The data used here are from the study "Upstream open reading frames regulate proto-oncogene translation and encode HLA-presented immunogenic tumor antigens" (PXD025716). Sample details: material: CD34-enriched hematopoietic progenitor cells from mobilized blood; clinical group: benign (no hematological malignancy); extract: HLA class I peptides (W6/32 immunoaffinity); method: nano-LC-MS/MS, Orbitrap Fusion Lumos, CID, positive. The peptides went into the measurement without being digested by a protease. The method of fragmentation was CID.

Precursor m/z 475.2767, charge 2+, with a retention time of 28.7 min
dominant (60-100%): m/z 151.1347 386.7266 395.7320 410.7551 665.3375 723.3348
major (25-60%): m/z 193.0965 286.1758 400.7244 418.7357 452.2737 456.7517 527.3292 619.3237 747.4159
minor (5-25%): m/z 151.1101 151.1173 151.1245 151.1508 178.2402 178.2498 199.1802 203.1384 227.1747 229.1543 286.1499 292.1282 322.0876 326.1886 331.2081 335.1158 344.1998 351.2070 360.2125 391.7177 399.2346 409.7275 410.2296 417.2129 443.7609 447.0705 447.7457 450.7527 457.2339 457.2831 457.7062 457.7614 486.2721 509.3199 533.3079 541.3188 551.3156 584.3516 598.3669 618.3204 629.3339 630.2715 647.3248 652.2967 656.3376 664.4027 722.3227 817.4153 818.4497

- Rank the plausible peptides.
  ERIKGYAL
Chance of being right: 0.99

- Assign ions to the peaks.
  410.76: y7^2 | 400.72: b7-H2O^2 | 527.33: b4 | 747.42: b6 | 410.23: b7^2 M+1 | 409.73: b7^2 | 292.13: int. GYA | 509.32: b4-H2O | 203.14: y2 | 664.40: y6 | 286.15: b2 | 399.23: b3 | 818.45: b7 | 584.35: b5 | 551.32: y5

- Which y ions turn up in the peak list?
  y2, y5, y6 and y7.

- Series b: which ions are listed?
  b2, b3, b4, b5, b6 and b7.